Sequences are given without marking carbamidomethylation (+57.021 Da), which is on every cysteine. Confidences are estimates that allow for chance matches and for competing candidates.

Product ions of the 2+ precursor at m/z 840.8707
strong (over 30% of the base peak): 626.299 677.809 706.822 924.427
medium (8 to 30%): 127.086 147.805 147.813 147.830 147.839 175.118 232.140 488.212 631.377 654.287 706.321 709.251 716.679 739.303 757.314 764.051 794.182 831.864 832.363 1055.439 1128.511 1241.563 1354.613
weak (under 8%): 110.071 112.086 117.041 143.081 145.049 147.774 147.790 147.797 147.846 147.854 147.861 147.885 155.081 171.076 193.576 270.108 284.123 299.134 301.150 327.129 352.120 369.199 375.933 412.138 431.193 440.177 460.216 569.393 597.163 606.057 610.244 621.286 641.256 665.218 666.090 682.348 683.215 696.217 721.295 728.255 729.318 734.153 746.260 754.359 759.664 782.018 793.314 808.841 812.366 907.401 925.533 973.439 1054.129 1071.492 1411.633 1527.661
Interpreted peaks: 175.118 -> y(1) +R, 232.140 -> y(2) +G, 369.199 -> y(3) +H, 626.299 -> y(6) +P(ox)GS, 754.359 -> y(7) +Q, 924.427 -> y(9) +P(ox)G, 1071.492 -> y(10) +F, 1128.511 -> y(11) +G, 1241.563 -> y(12) +P(ox), 621.286 -> y(12)++, 1354.613 -> y(13) +P(ox), 677.809 -> y(13)++, 1411.633 -> y(14) +G, 706.321 -> y(14)++, 812.366 -> y(16)++ +PD, 155.081 -> b(2) +GP, 270.108 -> b(3) +D, 327.129 -> b(4) +G, 440.177 -> b(5) +P(ox), 610.244 -> b(7) +P(ox)G, 757.314 -> b(8) +F, 1055.439 -> b(11) +P(ox)GQ, 907.401 -> y(9)-NH3, 739.303 -> b(8)-H2O, 127.086 -> a(2), 299.134 -> a(4), 729.318 -> a(8), 831.864 -> precursor-H2O++, 832.363 -> precursor-NH3++, 143.081 -> internal GP(ox)-CO, 171.076 -> internal GP(ox), 284.123 -> internal GP(ox)P(ox), 431.193 -> internal P(ox)P(ox)GF, 488.212 -> internal P(ox)GFP(ox)G, 110.071 -> Imm-H, 112.086 -> Imm-R-NH3, 706.822 -> y(14)++ 13C
Peptide call: GPDGP(ox)P(ox)GFP(ox)GQP(ox)GSHGR
Reliability: favoured
Neutral mass: 1679.727 Da

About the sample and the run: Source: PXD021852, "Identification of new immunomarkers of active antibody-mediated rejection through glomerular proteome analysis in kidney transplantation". Sample organism: Homo sapiens. Sample conditions: material: laser-microdissected glomeruli from FFPE kidney allograft biopsy. Digestion: trypsin. Source instrument: Orbitrap Fusion Lumos.